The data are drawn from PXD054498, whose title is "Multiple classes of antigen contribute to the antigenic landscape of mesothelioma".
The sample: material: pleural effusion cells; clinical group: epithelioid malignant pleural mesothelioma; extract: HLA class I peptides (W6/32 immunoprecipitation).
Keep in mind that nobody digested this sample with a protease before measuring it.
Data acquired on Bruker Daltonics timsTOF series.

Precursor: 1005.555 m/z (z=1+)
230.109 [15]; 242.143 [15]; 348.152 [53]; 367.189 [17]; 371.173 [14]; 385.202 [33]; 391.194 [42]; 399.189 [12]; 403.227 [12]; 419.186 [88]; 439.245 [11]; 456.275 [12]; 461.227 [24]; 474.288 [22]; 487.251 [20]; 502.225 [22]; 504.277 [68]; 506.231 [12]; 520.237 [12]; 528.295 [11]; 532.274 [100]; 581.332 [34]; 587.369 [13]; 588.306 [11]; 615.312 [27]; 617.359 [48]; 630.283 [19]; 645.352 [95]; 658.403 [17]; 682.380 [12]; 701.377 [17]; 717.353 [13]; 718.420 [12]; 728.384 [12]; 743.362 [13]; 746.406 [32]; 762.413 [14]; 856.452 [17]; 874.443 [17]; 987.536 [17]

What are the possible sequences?
FEAAILTQL
Posterior probability: 99%
Alternatives: none close

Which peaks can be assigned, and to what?
- internal TQ, 230.109
- y(2)-H2O, 242.143
- b(3), 348.152
- internal EAAI, 385.202
- a(4), 391.194
- b(4), 419.186
- y(4)-H2O, 456.275
- y(4), 474.288
- a(5), 504.277
- b(5), 532.274
- y(5), 587.369
- a(6), 617.359
- b(6), 645.352
- y(6), 658.403
- b(7)-H2O, 728.384
- b(7), 746.406
- b(8)-H2O, 856.452
- b(8), 874.443
- precursor-H2O, 987.536

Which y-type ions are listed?
y4, y5 and y6.

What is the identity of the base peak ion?
m/z 532.274 is b(5): the first 5 residues (FEAAI), charge 1+.

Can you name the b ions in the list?
b3, b4, b5, b6, b7 and b8.